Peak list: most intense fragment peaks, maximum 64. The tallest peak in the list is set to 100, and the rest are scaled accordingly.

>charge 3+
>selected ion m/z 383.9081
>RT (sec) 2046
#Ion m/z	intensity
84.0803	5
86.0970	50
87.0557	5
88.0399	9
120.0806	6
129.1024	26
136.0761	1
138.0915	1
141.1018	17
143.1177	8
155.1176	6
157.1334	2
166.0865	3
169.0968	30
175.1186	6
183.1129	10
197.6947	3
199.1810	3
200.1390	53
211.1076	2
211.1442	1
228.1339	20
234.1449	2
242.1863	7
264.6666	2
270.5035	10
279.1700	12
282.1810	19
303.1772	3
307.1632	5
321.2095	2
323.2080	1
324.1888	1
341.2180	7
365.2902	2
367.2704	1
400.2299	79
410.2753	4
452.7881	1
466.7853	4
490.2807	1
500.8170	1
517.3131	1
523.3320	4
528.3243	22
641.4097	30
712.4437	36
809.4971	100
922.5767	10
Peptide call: NLIPALKPGAR 99%
Mods: none
Formula: C52H92N16O13
Theoretical neutral mass: 1148.7030 Da
Precursor mass error: -0.4 ppm
Bond coverage: 9 of 10
Protein's organism: Sordaria macrospora
Neutral mass: 1148.702 Da
Residues whose order the peaks leave open: N1-L2
Peak annotations: {"imm. K-NH3": 84.0803, "imm. L/I": 86.0970, "a1": 87.0557, "internal-PA-CO": 141.1018, "internal-PA": 169.0968, "y1": 175.1186, "a2": 200.1390, "b2-NH3": 211.1076, "internal-IP": 211.1442, "b2": 228.1339, "internal-LK": 242.1863, "y5++": 264.6666, "y8+++": 270.5035, "internal-IPA": 282.1810, "y3": 303.1772, "y6++": 321.2095, "b3-H2O": 323.2080, "b3-NH3": 324.1888, "b3": 341.2180, "y4": 400.2299, "internal-PALK": 410.2753, "b9++": 452.7881, "y5": 528.3243, "y6": 641.4097, "y7": 712.4437, "y8": 809.4971, "y9": 922.5767}

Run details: The analysed material came from Sordaria macrospora. Experimental condition: strain: R19027 (wild type); genotype: wild type; genome: PRJNA391581; material: mycelium; time: 7 days; medium: BMM liquid medium; method: trypsin digestion, pH 8. Cleaved with trypsin.